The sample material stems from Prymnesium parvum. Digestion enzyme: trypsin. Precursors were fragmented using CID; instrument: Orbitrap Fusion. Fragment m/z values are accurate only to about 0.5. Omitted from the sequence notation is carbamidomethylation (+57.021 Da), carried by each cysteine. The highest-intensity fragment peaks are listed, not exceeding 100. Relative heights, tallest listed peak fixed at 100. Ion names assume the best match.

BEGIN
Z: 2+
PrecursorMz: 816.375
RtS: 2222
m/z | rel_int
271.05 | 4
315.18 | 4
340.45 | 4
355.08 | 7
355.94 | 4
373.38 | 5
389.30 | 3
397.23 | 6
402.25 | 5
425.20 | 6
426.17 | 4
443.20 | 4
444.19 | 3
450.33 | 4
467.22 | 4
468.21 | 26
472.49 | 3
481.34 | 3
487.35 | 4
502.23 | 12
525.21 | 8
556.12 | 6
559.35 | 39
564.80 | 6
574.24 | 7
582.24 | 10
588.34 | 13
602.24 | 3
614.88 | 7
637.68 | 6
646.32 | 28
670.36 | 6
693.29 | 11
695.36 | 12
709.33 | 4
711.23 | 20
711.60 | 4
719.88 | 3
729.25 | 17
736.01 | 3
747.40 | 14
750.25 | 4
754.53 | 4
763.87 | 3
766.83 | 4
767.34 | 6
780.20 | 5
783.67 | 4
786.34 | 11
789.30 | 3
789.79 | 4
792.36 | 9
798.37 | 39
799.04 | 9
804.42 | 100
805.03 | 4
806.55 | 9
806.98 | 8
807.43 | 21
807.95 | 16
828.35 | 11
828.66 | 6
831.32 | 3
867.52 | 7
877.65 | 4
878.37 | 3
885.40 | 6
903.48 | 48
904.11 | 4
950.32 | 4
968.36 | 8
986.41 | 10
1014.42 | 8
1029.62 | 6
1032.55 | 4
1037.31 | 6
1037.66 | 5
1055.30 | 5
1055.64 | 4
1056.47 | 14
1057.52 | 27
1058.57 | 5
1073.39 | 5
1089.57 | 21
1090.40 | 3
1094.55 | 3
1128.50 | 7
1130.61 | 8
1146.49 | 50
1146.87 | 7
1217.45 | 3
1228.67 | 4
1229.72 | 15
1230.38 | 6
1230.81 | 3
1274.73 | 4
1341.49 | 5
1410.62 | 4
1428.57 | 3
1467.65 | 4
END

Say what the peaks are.
b4-18 (397.23), b5-18 (468.21), y5 (502.23), b6-18 (525.21), y6 (559.35), b7-18 (582.24), y7 (646.32), y16(2+) (695.36), b8-18 (711.23), b8 (729.25), y8 (747.40), y9-18 (786.34), y9 (804.42), precursor-18(2+) (807.43), b9 (828.35), y10 (903.48), b11-18 (968.36), b11 (986.41), y11-18 (1014.42), y11 (1032.55), b12-17 (1056.47), b12 (1073.39), y12 (1089.57), y12+i (1090.40), y13-18 (1128.50), b13 (1130.61), y13 (1146.49), b16-18 (1410.62), b16 (1428.57), b17-18 (1467.65)

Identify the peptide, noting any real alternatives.
ELDGAGGEVGTSGPNSGK
Confidence: 0.99

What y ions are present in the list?
y5, y6, y7, y8, y9, y10, y11, y12, y13 and y16.